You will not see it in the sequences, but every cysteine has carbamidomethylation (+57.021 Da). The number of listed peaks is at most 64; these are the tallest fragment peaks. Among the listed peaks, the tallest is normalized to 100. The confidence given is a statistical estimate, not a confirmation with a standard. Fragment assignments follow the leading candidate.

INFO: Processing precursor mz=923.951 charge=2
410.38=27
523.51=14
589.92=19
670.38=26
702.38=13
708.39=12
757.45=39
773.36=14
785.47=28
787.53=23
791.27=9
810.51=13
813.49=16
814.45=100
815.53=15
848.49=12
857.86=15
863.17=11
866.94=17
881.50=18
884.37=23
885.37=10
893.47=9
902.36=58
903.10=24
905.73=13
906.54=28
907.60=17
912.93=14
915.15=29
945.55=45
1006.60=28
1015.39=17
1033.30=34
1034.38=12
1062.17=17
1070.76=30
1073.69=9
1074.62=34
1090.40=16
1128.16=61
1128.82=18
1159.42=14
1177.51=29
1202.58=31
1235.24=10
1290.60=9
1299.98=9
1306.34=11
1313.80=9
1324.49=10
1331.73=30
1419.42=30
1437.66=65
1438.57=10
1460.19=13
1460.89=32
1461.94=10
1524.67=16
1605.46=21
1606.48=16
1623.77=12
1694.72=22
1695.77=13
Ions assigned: 814.45 y8+ | 1437.66 b12+ | 902.36 b7+ | 945.55 y9+ | 757.45 y7+ | 1074.62 y10+ | 1033.30 b8+ | 1460.89 y13+ | 1202.58 y11+ | 1331.73 y12+ | 915.15 precursor-H2O++ | 1177.51 b10+ | 410.38 y4+ | 670.38 y6+ | 787.53 y14++ | 884.37 b7-H2O+ | 1694.72 b15+ | 1015.39 b8-H2O+ | 1524.67 b13+ | 1090.40 b9+ | 815.53 y8+ iso1 | 773.36 b6+ | 523.51 y5+ | 1159.42 b10-H2O+ | 1695.77 b15+ iso1 | 1623.77 b14+ | 1034.38 b8+ iso1 | 1324.49 b11+ | 1461.94 y13+ iso1 | 1438.57 b12+ iso1
Rank 1: SWIEEQEMGSFLSVAK[+6.0201] - 0.99
Theoretical neutral mass: 1845.8914 Da | Share of listed intensity explained: 58% | Bond coverage: 14 of 15 | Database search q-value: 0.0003 | Protein match: Cytosol aminopeptidase (Lap3, Q9CPY7) | Residues the ladder does not order: S1-W2

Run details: The origin of the sample is Mus musculus. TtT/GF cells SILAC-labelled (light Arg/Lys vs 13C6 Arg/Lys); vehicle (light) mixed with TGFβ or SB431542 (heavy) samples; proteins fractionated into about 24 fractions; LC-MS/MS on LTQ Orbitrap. The sample: strain: TtT/GF; material: cultured cells; silac mix: vehicle (light) and SB431542 TGFβ receptor I inhibitor (heavy); fraction: fraction 2. The proteins were cleaved with trypsin. The peptides were measured on LTQ Orbitrap. Fragments were measured at unit resolution, so match them within 0.5 m/z.